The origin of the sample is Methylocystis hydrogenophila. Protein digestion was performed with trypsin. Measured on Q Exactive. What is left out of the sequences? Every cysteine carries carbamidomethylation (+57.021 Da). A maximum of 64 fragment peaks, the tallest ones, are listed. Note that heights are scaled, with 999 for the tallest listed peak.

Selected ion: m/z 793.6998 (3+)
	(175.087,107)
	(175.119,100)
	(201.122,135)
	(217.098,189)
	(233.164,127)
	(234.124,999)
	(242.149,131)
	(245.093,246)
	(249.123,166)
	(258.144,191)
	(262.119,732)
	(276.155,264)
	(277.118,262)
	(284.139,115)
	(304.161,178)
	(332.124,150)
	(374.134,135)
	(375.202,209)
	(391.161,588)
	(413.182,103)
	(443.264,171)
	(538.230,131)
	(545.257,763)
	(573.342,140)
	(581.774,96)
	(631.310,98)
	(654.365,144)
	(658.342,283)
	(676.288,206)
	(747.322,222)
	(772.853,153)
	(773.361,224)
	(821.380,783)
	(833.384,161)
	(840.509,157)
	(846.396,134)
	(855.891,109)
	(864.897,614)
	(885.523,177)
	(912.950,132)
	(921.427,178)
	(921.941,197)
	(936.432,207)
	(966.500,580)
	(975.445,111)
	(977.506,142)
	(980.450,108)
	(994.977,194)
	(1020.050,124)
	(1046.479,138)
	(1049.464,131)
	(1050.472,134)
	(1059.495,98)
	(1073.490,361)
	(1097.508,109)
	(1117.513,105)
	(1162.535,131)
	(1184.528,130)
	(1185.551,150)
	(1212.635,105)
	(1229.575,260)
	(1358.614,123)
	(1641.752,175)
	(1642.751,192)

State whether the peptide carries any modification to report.
No modifications to list.

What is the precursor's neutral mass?
2378.078 Da, calculated as (m/z − 1.00728) × 3.

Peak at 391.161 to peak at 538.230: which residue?
Between the peaks lies a gap of 147.069, matching phenylalanine (F), for which the residue mass is 147.068.

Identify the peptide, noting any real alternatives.
NFEFLSPWEGVHYDLPGDEK
Probability correct: 0.99
Competing matches: none close

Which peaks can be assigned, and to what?
a2 at 234.124 | y14 2+ at 821.380 | y5 at 545.257 | b2 at 262.119 | y15 2+ at 864.897 | b3 at 391.161 | y9 at 1073.490 | y6 at 658.342 | y2 at 276.155 | int(FE) at 277.118 | y11 at 1229.575 | b2-NH3 at 245.093 | y7 at 773.361 | y8 at 936.432 | y14 M+1 at 1642.751 | y2-H2O at 258.144 | y14 at 1641.752 | int(FE-CO) at 249.123 | y13 2+ at 772.853 | int(LS) at 201.122 | b3-NH3 at 374.134 | b4 at 538.230 | y12 at 1358.614 | int(PW) at 284.139 | y15-H2O 2+ at 855.891 | int(PWE) at 413.182 | y18 2+ at 1059.495

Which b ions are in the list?
b2, b3 and b4.

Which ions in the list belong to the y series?
y2, y5, y6, y7, y8, y9, y11, y12, y13, y14, y15 and y18.